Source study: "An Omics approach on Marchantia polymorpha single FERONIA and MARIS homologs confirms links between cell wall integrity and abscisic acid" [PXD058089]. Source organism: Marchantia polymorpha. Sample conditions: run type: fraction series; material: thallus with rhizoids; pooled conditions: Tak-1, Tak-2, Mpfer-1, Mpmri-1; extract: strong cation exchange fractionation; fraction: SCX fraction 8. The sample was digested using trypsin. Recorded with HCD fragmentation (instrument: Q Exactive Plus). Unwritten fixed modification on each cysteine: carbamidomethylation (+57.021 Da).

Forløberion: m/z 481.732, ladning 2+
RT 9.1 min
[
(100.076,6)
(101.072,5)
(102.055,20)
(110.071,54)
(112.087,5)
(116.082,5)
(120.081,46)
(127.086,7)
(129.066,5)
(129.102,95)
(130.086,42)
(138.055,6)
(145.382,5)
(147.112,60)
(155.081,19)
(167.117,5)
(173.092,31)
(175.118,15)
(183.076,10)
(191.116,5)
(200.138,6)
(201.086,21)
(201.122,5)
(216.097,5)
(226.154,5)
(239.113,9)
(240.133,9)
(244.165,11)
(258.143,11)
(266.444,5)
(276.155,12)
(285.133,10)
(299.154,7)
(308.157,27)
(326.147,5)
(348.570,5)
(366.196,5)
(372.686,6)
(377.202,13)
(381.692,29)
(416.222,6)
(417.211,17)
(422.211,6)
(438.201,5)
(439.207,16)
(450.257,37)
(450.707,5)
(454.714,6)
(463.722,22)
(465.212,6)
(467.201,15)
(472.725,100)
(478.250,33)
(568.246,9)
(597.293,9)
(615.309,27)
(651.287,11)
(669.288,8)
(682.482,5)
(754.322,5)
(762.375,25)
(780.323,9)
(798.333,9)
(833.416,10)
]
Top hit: EAFHTTEK (0.99)
PTMs: none
Molecular formula: C42H63N11O15
Matched intensity: 72%
Cleavages seen: 7 of 7
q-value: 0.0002
Measured neutral mass: 961.449 Da
Assignments: 147.11 -> y1 | 276.16 -> y2 | 377.20 -> y3 | 478.25 -> y4 | 615.31 -> y5 | 308.16 -> y5(2+) | 762.38 -> y6 | 381.69 -> y6(2+) | 833.42 -> y7 | 417.21 -> y7(2+) | 201.09 -> b2 | 129.10 -> y1-H2O | 130.09 -> y1-NH3 | 258.14 -> y2-H2O | 597.29 -> y5-H2O | 299.15 -> y5-H2O(2+) | 372.69 -> y6-H2O(2+) | 183.08 -> b2-H2O | 467.20 -> b4-H2O | 568.25 -> b5-H2O | 798.33 -> b7-H2O | 102.06 -> a1 | 173.09 -> a2 | 472.73 -> precursor-H2O(2+) | 239.11 -> int. HT | 285.13 -> int. FH | 110.07 -> immonium H | 120.08 -> immonium F